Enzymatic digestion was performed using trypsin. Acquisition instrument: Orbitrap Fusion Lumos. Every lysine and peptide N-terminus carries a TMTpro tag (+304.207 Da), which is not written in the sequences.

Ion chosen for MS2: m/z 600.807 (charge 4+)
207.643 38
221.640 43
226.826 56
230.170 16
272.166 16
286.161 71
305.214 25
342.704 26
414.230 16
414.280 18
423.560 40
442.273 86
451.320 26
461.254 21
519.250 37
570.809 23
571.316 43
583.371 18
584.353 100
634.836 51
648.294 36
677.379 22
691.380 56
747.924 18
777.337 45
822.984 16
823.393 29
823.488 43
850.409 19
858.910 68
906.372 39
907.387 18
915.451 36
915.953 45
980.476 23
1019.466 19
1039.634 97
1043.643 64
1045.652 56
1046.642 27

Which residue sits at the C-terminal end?
It is glutamine (Q).

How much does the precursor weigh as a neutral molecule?
Computed: 2399.199 Da. Method: (m/z − 1.00728) × 4.

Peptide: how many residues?
It has 17 residues.

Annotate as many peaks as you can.
221.640 is b1++, 286.161 is b2++, 305.214 is cleaved tag, 342.704 is b3++, 414.280 is a1, 423.560 is b8+++, 442.273 is b1, 461.254 is b9+++, 519.250 is y4, 570.809 is b7++, 571.316 is b2, 634.836 is b8++, 648.294 is y5, 691.380 is b9++, 747.924 is b10++, 777.337 is y6, 823.393 is y13++, 858.910 is y14++, 906.372 is y7, 915.451 is y15++, 915.953 is y15++ 13C, 1019.466 is y8

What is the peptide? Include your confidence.
  HELANDRQLLEEESREQ (99%)

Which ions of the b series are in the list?
b1, b2, b3, b7, b8, b9 and b10.